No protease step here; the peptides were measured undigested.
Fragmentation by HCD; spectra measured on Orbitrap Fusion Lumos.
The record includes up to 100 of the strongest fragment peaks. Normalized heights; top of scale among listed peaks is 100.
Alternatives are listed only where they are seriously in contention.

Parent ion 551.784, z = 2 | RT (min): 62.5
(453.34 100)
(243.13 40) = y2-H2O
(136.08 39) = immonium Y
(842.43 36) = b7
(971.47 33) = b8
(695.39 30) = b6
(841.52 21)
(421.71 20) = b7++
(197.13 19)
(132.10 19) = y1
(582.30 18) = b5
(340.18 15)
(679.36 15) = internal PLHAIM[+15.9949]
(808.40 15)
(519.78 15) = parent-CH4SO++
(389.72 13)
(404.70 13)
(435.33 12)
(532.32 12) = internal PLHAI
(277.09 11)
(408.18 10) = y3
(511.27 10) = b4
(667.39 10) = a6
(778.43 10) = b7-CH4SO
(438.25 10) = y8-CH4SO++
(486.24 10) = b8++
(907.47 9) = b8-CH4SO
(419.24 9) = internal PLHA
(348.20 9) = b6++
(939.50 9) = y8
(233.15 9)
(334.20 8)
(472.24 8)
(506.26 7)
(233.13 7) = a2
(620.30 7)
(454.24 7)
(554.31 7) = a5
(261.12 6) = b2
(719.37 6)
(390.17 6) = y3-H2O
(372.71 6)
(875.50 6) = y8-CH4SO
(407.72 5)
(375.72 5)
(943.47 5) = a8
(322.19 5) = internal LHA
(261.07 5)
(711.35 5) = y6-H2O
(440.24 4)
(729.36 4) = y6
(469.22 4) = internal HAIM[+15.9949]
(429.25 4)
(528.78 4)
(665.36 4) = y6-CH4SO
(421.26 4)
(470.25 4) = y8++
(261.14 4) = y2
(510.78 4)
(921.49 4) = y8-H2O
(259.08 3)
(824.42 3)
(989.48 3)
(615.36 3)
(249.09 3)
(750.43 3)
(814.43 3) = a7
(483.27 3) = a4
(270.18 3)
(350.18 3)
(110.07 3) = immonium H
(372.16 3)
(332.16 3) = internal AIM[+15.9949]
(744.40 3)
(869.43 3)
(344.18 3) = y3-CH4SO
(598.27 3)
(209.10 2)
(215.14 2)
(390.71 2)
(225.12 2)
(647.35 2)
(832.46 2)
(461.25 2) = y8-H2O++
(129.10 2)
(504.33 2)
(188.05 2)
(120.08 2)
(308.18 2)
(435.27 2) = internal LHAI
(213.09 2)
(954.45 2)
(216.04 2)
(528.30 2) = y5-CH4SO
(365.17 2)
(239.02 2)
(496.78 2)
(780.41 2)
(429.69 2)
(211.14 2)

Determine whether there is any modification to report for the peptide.
Yes, this peptide has oxidation on M7.

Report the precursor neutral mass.
Neutral mass: 1101.553 Da; formula: (m/z − 1.00728) × 2.

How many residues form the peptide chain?
Length: 9 residues.

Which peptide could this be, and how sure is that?
YPLHAIM[+15.9949]EI [confident]

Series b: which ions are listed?
b2, b4, b5, b6, b7 and b8.

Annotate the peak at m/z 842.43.
m/z: 842.43 | Ion: b7 | Description: the first 7 residues (YPLHAIM), charge 1+